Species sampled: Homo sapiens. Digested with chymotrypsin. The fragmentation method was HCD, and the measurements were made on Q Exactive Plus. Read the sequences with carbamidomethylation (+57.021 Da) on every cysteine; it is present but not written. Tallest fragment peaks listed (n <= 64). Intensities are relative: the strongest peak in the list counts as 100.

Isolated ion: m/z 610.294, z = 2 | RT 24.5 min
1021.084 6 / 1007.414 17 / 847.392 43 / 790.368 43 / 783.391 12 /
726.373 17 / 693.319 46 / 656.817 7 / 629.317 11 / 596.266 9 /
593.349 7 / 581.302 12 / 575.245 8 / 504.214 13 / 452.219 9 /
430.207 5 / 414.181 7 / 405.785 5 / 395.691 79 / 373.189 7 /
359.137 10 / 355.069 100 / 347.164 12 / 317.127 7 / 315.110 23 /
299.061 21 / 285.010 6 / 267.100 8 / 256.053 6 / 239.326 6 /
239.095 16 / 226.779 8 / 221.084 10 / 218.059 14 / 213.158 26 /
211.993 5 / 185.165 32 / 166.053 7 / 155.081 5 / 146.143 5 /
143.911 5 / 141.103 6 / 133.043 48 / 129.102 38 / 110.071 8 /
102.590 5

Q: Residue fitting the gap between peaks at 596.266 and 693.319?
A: The peaks are 97.053 apart, matching proline (P) with residue mass 97.053.

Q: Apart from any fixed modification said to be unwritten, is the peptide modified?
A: Yes, the peptide bears oxidation on M12.

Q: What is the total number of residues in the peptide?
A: Residues: 12.

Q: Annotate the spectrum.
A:
395.69 → y8^2
133.04 → imm(C(cam))
693.32 → y7
790.37 → y8
847.39 → y9
185.17 → a2
213.16 → b2
315.11 → internal CGP
726.37 → y8-CH4SO
1007.41 → y10
218.06 → internal CG
504.21 → y10^2
347.16 → y7^2
783.39 → y9-CH4SO
629.32 → y7-CH4SO
596.27 → y6
452.22 → y4
267.10 → y2
166.05 → y1
373.19 → b3
430.21 → b4
155.08 → internal GP

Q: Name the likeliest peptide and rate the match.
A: VLCGPPGSGKTM[Oxidation]
Conf.: 0.99

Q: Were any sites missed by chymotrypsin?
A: The count is 1, after L2.

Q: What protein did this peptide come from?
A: Cytoplasmic dynein 1 heavy chain 1 (DYNC1H1, Q14204), residues 2592 to 2603.

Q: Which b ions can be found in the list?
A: b2, b3 and b4.